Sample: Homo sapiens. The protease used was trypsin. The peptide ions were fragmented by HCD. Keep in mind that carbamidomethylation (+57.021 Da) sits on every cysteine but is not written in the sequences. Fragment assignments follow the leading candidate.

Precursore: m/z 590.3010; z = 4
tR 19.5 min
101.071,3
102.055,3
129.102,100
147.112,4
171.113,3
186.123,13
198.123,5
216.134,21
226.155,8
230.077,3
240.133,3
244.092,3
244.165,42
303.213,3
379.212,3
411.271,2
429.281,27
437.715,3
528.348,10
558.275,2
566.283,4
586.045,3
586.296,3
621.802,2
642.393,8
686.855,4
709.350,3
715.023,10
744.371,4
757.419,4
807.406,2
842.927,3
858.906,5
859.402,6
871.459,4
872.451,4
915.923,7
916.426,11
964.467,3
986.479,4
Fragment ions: 147.112 y1 +K, 244.165 y2 +P, 429.281 y4 +GK, 528.348 y5 +V, 642.393 y6 +N, 757.419 y7 +D, 379.212 y7 2+, 871.459 y8 +N, 986.479 y9 +N(deam), 807.406 y14 2+, 842.927 y15 2+ +A, 964.467 y17 2+ +DQ, 715.023 y19 3+ +SK, 216.134 b2 +SK, 437.715 b8 2+, 566.283 b10 2+ +EK, 686.855 b12 2+ +IQ, 744.371 b13 2+ +N(deam), 858.906 b15 2+ +ND, 915.923 b16 2+ +N, 129.102 y1-H2O, 226.155 y2-H2O, 411.271 y4-H2O, 198.123 b2-H2O, 586.045 parent-NH3 4+, 186.123 int GK, 230.077 int N(deam)N, 244.092 int DQ, 101.071 imm Q, 102.055 imm E, 586.296 parent-NH3 4+ isotope, 859.402 b15 2+ isotope, 916.426 b16 2+ isotope
Suggested sequence: SKSKDQAEEKIQN(deam)NDNVGKPK [moderate]; else SKSKDQAEEKIQNN(deam)DNVGKPK [very low]
The doubt is over which residue is modified.
Source protein: Serine/arginine-rich splicing factor 4 (SRSF4, Q08170)
Location: 267-287
Organism: Homo sapiens